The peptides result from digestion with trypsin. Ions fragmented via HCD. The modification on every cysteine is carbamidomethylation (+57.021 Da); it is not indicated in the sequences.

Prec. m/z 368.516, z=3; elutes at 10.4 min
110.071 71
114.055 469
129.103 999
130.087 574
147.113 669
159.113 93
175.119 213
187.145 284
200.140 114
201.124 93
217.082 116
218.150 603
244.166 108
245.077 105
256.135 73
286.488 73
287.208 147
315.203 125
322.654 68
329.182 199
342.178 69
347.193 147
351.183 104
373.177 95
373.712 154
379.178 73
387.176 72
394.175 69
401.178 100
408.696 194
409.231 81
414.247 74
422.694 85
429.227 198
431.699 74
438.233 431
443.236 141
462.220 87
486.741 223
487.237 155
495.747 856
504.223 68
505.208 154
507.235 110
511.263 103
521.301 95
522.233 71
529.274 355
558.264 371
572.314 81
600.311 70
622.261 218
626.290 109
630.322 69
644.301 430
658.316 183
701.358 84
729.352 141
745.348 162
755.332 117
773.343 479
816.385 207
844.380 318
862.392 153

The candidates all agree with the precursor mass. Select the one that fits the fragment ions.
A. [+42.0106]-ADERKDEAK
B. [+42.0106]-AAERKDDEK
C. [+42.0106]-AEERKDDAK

Option A.

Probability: 99%
Matched peaks: 147.113 = y1 | 218.150 = y2 | 347.193 = y3 | 462.220 = y4 | 373.712 = y6(2+) | 438.233 = y7(2+) | 495.747 = y8(2+) | 114.055 = b1 | 379.178 = b6(2+) | 129.103 = y1-H2O | 130.087 = y1-NH3 | 200.140 = y2-H2O | 201.124 = y2-NH3 | 329.182 = y3-H2O | 429.227 = y7-H2O(2+) | 486.741 = y8-H2O(2+) | 487.237 = y8-NH3(2+) | 401.178 = internal-DER | 414.247 = internal-ERK | 529.274 = internal-DERK